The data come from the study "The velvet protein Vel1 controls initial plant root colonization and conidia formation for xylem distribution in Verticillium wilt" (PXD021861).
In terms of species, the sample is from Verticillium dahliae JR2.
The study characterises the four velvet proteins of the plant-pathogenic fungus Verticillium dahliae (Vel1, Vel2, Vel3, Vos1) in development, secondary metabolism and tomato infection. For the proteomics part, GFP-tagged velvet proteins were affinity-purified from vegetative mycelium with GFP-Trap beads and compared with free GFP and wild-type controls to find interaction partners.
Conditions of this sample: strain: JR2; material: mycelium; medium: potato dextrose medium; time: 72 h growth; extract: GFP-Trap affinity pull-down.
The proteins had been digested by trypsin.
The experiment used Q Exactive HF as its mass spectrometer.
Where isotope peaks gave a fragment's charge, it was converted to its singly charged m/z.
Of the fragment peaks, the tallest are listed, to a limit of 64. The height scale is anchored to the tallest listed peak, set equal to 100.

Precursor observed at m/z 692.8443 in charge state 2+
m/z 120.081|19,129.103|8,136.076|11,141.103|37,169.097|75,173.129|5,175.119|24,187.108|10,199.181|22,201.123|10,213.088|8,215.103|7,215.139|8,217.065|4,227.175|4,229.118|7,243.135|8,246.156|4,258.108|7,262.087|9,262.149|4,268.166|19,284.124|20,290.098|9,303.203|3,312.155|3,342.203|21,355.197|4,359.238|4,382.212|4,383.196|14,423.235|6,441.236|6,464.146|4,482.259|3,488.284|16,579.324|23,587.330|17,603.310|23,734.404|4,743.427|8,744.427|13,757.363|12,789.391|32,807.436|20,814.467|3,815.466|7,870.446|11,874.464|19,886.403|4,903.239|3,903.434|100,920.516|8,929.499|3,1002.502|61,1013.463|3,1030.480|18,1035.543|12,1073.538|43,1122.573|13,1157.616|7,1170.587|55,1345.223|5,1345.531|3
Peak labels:
y1 +R	175.119
y2 +A	246.156
y3 +L	359.238
y4 +E	488.284
y5 +D	603.310
y6 +W	789.391
y7 +N	903.434
y8 +V	1002.502
y9 +A	1073.538
y10 +P	1170.587
b2 +VD	215.103
b3 +P	312.155
b4 +A	383.196
b5 +V	482.259
y7-NH3	886.403
a2	187.108
a4	355.197
internal PA-CO	141.103
internal PA	169.097
internal DP	213.088
internal EL-CO	215.139
internal EL	243.135
internal PAV	268.166
internal DPA	284.124
internal PAVN	382.212
Proposed sequence: VDPAVNWDELAR
Posterior probability: 99%
Molecular formula: C61H93N17O20 | Share of listed intensity explained: 61% | Source protein: 26S proteasome regulatory subunit 6A (BJF96_g5145, A0A2J8E0X6) | Precursor neutral mass: 1383.674 Da | Order taken from the database: V1-D2